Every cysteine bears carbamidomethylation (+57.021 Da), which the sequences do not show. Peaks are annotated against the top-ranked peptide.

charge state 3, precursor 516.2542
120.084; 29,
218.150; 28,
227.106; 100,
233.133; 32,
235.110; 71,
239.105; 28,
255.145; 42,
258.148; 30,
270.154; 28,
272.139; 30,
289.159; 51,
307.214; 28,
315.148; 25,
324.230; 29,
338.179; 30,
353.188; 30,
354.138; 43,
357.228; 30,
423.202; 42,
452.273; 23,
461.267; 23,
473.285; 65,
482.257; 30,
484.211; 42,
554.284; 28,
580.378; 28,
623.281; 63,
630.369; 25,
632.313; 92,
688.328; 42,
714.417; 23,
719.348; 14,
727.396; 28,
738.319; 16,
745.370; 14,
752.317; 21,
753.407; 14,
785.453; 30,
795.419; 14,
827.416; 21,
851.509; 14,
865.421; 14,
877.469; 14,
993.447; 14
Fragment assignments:
- y3 +TM(ox)R, 423.202
- y5 +AE, 623.281
- y6 +E, 752.317
- y7 +L, 865.421
- b5, 554.284
- b7 +QL, 795.419
- y6-64, 688.328
Best hit: VVPEEQLEAETM(ox)R (0.90)
Modified residues: oxidation on M12
Monoisotopic mass: 1545.7345 Da
Mass error: +4.1 ppm
Bonds covered: 5 of 12
Source protein: Enoyl-CoA hydratase domain-containing protein 3, mitochondrial (Echdc3, Q9D7J9)
Residues: 223-235
Taxon: Mus musculus
Stretches of unproven order: V1-E5, A9-E10, T11-R13

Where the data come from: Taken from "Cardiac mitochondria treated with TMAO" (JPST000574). Sampled organism(s): Mus musculus. Sample conditions: run type: fraction series; material: cardiac mitochondria; extract: SDS-PAGE in-gel tryptic digest. Protease: trypsin. Tandem mass spectra were obtained on TripleTOF 5600.